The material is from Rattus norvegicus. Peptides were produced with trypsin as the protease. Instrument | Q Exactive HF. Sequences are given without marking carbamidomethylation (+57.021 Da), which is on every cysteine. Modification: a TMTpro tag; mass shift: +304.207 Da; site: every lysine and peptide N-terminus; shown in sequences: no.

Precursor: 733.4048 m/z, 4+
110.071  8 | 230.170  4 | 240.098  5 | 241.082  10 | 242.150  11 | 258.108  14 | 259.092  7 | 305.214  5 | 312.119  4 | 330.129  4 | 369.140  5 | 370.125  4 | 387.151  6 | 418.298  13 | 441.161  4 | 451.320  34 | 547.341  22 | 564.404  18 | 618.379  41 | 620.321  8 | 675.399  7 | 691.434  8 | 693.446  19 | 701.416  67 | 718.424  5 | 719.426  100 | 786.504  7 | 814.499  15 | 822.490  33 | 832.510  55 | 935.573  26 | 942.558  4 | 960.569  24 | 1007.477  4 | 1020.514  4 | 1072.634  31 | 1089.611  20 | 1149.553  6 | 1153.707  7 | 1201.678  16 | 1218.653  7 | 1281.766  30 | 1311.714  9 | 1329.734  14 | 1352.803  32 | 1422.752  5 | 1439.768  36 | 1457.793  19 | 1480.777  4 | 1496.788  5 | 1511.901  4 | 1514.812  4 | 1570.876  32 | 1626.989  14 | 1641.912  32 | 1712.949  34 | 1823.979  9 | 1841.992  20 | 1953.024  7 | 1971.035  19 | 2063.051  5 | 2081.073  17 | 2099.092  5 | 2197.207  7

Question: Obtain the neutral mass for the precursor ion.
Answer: Result 2929.590 Da; calc: (m/z − 1.00728) × 4.

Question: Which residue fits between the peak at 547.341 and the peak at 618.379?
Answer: The interval measures 71.038 and matches alanine (A), residue mass 71.037.

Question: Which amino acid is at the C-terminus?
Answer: K (lysine).

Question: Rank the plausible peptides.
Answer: {"LEATLQEEAAIQQEHLEELK": "high"}

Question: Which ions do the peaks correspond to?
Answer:
mz,ion
110.071,Imm-H
240.098,int(QE-H2O)
241.082,int(EE-H2O)
242.150,int(LQ)
258.108,int(QE)
259.092,int(EE)
305.214,cleaved tag
312.119,int(EEA-H2O)
330.129,int(EEA)
369.140,int(QEE-H2O)
387.151,int(QEE)
418.298,b1
451.320,y1
547.341,b2
564.404,y2
618.379,b3
691.434,a4
693.446,y3
701.416,b4-H2O
719.426,b4
814.499,b5-H2O
822.490,y4
832.510,b5
935.573,y5
942.558,b6-H2O
960.569,b6
1072.634,y6
1089.611,b7
1201.678,y7
1218.653,b8
1311.714,y8-H2O
1329.734,y8
1457.793,y9
1570.876,y10
1641.912,y11
1712.949,y12
1823.979,y13-H2O
1841.992,y13
1953.024,y14-H2O
1971.035,y14
2081.073,y15-H2O
2099.092,y15

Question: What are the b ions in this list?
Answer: b1, b2, b3, b4, b5, b6, b7 and b8.